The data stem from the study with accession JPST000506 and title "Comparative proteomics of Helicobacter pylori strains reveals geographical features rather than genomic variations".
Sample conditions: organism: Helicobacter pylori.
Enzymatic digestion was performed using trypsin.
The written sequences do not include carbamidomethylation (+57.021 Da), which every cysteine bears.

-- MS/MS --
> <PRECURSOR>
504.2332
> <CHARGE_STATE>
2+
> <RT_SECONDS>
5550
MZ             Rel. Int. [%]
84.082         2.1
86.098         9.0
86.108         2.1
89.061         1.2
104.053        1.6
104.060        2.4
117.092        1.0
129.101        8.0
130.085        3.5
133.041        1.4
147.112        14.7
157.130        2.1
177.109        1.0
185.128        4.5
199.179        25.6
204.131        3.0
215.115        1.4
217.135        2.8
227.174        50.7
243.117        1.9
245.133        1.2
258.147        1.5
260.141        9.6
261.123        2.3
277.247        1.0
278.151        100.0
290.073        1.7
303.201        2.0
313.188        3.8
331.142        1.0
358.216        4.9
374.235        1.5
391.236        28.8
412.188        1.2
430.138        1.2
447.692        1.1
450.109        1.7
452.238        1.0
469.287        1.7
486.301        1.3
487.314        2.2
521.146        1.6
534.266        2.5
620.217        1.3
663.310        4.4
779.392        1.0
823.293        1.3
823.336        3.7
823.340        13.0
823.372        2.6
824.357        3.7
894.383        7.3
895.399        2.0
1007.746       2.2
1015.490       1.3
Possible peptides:
  IACECAVGK: 99%
PTMs: only the fixed ones | Precursor error: -5.7 ppm | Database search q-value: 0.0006 | Residues whose order the peaks leave open: none
Assigned peaks:
147.112	y1
823.340	y7
86.098	imm. L/I
129.101	y1-H2O
894.383	y8
185.128	b2
663.310	y6
130.085	y1-NH3
204.131	y2
534.266	y5
84.082	imm. K-NH3
303.201	y3
374.235	y4
133.041	imm. C(cam)
447.692	y8++